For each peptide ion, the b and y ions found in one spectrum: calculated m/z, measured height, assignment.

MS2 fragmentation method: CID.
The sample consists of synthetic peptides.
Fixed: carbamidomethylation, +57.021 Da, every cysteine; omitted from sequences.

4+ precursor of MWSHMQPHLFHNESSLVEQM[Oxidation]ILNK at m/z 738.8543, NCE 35
244.1656 3 <y4++>
261.1557 18 <y2>
317.6833 3 <y5++>
318.1271 3 <b2>
337.1329 1 <b5++>
345.8144 1 <b8+++>
374.2398 13 <y3>
381.7126 3 <y6++>
383.5091 3 <b9+++>
401.1622 3 <b6++>
405.1591 5 <b3>
432.5319 2 <b10+++>
446.2339 6 <y7++>
478.2182 5 <b11+++>
487.3239 12 <y4>
495.7681 13 <y8++>
516.2325 3 <b12+++>
518.2180 2 <b8++>
542.2180 3 <b4>
552.3101 4 <y9++>
553.2786 7 <y14+++>
559.2468 18 <b13+++>
588.2574 10 <b14+++>
595.8261 6 <y10++>
602.3015 2 <y15+++>
617.2681 26 <b15+++>
634.3593 23 <y5>
639.9962 14 <y16+++>
648.2943 8 <b10++>
654.9628 34 <b16+++>
673.2585 14 <b5>
685.6824 10 <y17+++>
687.9856 57 <b17+++>
716.8237 19 <b11++>
760.8849 1 <y13++>
762.4178 27 <y6>
773.6860 23 <b19+++>
773.8452 23 <b12++>
804.3997 5 <y20+++>
822.6978 73 <b20+++>
838.3665 4 <b13++>
860.3925 91 <b21+++>
879.0967 12 <y22+++>
881.8825 11 <b14++>
891.4604 53 <y7>
898.0872 100 <b22+++>
898.3698 100 <b7>
902.9485 7 <y15++>
925.3985 12 <b15++>
959.4906 2 <y16++>
981.9406 37 <b16++>
990.5289 25 <y8>
1031.4747 46 <b17++>
1035.4287 7 <b8>
1076.5464 4 <y18++>
1095.9961 13 <b18++>
1103.6129 4 <y9>
1140.5757 1 <y19++>
1148.5128 1 <b9>
1160.0253 4 <b19++>
1190.6449 4 <y10>
1233.5430 12 <b20++>
1274.6254 1 <y21++>
1277.6770 2 <y11>
1290.0851 2 <b21++>

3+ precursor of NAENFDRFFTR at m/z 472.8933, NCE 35
175.1190 1 <y1>
186.0873 13 <b2>
212.1212 1 <y3++>
276.1666 2 <y2>
285.6554 1 <y4++>
315.1299 4 <b3>
363.7059 4 <y5++>
421.2194 8 <y6++>
423.2350 5 <y3>
424.1883 3 <b7++>
429.1729 3 <b4>
494.7536 5 <y7++>
551.7751 27 <y8++>
570.3035 3 <y4>
571.2567 2 <b9++>
576.2413 1 <b5>
616.2964 100 <y9++>
621.7805 1 <b10++>
651.8149 26 <y10++>
691.2682 1 <b6>
726.4045 1 <y5>
841.4315 1 <y6>
847.3693 1 <b7>
994.4377 1 <b8>

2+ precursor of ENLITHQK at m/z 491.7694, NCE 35
147.1128 5 <y1>
244.0928 29 <b2>
257.1426 15 <y4++>
275.1714 30 <y2>
313.6847 9 <y5++>
357.1768 38 <b3>
370.2267 20 <y6++>
412.2303 25 <y3>
418.7167 17 <b7++>
427.2481 50 <y7++>
470.2609 64 <b4>
513.2780 100 <y4>
571.3086 9 <b5>
626.3621 64 <y5>
708.3675 33 <b6>
739.4461 34 <y6>
836.4261 31 <b7>
853.4890 6 <y7>

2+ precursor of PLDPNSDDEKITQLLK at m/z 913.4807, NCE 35
260.1969 1 <y2>
326.1711 7 <b3>
373.2809 1 <y3>
423.2238 1 <b4>
501.3395 1 <y4>
537.2667 2 <b5>
544.3215 1 <y9++>
556.2487 1 <b10++>
602.3872 5 <y5>
612.7908 1 <b11++>
624.2988 2 <b6>
645.3510 2 <y11++>
702.3724 3 <y12++>
715.4713 4 <y6>
727.3439 2 <b13++>
739.3257 5 <b7>
750.8989 100 <y13++>
783.8859 3 <b14++>
808.4123 21 <y14++>
840.4280 5 <b15++>
843.5662 3 <y7>
854.3527 7 <b8>
864.9543 4 <y15++>
972.6088 8 <y8>
983.3953 3 <b9>
1087.6357 6 <y9>
1111.4902 3 <b10>
1202.6627 2 <y10>
1224.5742 4 <b11>
1289.6947 3 <y11>
1325.6219 1 <b12>
1403.7377 1 <y12>
1453.6805 2 <b13>
1500.7904 12 <y13>
1566.7646 2 <b14>
1615.8174 1 <y14>
1679.8486 1 <b15>

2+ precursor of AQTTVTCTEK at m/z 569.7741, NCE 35
200.1030 20 <b2>
276.1554 1 <y2>
301.1506 9 <b3>
319.6443 1 <y5++>
369.1786 1 <y6++>
377.2031 3 <y3>
402.1983 3 <b4>
419.7024 1 <y7++>
470.2262 3 <y8++>
501.2667 14 <b5>
534.2555 3 <y9++>
537.2337 11 <y4>
602.3144 2 <b6>
638.2814 58 <y5>
737.3498 21 <y6>
762.3451 1 <b7>
838.3975 41 <y7>
863.3928 1 <b8>
939.4452 100 <y8>
992.4354 2 <b9>
1067.5038 1 <y9>

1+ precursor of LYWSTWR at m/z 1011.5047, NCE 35
361.1983 49 <y2>
462.2459 33 <y3>
463.2340 100 <b3>
549.2780 38 <y4>
550.2660 44 <b4>
651.3137 50 <b5>
735.3573 93 <y5>
837.3930 60 <b6>
898.4206 34 <y6>

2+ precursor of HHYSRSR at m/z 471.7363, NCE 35
175.1190 59 <y1>
253.1457 11 <y4++>
262.1510 23 <y2>
263.1139 7 <b4++>
275.1251 91 <b2>
334.6774 10 <y5++>
341.1644 21 <b5++>
403.2068 100 <y6++>
418.2521 8 <y3>
438.1884 18 <b3>
505.2841 30 <y4>
668.3475 82 <y5>
681.3216 18 <b5>
768.3536 21 <b6>
805.4064 16 <y6>